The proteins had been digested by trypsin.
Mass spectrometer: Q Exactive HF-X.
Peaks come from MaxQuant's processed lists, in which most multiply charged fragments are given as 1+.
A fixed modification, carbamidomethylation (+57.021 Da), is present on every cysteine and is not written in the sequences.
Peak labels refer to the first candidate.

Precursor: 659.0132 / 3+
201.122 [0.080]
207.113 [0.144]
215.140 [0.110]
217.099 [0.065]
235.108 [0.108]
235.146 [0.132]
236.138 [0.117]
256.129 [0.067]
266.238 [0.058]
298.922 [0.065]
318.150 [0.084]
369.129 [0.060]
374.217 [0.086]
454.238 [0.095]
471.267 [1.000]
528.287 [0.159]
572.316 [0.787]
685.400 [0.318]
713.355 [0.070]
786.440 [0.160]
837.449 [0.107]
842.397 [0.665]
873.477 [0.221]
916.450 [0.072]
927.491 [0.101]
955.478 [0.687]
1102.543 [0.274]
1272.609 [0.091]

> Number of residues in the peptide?
17 amino acid residues.

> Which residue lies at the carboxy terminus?
R = arginine.

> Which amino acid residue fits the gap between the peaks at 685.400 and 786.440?
For a gap of 101.040, the match is threonine (T), with residue mass 101.048.

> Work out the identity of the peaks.
374.22 = y3 +AQR, 471.27 = y4 +P, 236.14 = y4++, 572.32 = y5 +T, 685.40 = y6 +L, 786.44 = y7 +T, 873.48 = y8 +S, 713.36 = b6, 842.40 = b7 +E, 955.48 = b8 +I, 1102.54 = b9 +F, 454.24 = y4-NH3, 1272.61 = b11-H2O, 927.49 = a8, 207.11 = int(FS-CO), 215.14 = int(TL), 235.11 = int(FS)

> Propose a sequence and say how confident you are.
ADQLREEIFSTLTPAQR, very high, 99%

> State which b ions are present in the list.
b6, b7, b8 and b9.

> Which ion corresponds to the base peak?
The signal at m/z 471.267 is annotated y4: the last 4 residues (PAQR), charge 1+.

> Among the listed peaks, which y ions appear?
y3, y4, y5, y6, y7 and y8.

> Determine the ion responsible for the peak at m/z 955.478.
The m/z 955.478 peak is b8, meaning the first 8 residues (ADQLREEI), charge 1+.